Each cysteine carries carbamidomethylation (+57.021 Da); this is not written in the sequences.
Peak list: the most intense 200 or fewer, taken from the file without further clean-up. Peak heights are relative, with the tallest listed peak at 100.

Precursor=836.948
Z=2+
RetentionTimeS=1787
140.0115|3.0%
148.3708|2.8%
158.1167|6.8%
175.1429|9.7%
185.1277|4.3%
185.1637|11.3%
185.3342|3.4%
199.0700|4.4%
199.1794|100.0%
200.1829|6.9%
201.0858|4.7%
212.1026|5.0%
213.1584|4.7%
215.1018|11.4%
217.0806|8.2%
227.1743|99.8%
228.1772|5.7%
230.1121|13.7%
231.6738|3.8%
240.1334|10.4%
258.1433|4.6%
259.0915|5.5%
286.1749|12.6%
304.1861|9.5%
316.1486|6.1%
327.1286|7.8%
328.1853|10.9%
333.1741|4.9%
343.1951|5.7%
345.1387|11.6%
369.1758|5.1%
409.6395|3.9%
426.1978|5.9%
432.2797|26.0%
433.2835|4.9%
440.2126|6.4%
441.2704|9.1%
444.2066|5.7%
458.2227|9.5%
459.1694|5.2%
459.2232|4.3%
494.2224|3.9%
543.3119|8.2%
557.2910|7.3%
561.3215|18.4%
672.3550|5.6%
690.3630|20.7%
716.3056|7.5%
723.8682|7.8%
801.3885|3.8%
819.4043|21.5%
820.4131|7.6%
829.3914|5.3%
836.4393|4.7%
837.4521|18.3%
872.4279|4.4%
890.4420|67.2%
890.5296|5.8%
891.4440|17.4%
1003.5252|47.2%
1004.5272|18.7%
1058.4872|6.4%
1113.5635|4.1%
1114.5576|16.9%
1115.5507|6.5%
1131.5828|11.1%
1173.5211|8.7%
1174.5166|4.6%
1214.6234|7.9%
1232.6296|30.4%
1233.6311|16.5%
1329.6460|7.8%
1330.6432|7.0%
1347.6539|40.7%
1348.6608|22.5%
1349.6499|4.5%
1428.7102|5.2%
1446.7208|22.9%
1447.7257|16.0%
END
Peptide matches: unassigned
Observed mass: 1671.881 Da

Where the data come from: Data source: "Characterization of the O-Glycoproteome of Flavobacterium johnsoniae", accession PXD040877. Origin (species): Flavobacterium johnsoniae UW101. Sample details: strain: UW101; material: soluble fraction; extract: SDS-PAGE gel bands, trypsin digest. The protease used was trypsin. Acquired on Orbitrap Fusion Lumos.